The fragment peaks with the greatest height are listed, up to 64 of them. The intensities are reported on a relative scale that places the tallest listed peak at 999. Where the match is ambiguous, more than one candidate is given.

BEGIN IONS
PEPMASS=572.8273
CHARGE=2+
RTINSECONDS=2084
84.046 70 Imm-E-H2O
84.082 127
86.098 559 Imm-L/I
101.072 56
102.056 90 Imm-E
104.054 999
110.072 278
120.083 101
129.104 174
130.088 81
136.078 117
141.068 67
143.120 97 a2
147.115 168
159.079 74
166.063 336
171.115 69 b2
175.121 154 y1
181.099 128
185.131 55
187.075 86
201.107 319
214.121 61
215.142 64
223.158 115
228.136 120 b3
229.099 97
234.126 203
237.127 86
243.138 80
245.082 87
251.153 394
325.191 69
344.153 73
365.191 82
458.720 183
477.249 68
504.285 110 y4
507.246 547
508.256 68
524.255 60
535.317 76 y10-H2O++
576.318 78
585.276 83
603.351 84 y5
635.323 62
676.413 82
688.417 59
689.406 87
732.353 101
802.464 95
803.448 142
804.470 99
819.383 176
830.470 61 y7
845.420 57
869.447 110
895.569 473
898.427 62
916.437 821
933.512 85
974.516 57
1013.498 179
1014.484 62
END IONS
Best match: GLGSNLVTEVR
Estimated confidence: 0.75
Precursor neutral mass: 1143.640 Da

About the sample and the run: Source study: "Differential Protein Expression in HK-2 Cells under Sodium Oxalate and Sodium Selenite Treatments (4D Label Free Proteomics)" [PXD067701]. In terms of species, the sample is from Homo sapiens. Urea lysis, FASP trypsin digestion; nanoLC (EASY nLC 1200, 30 cm C18, 150 min gradient) on Q Exactive HF-X, data-dependent acquisition, HCD top 60. Experimental condition: strain: HK-2; material: cells. The proteins underwent trypsin digestion. Method used for fragmentation: HCD.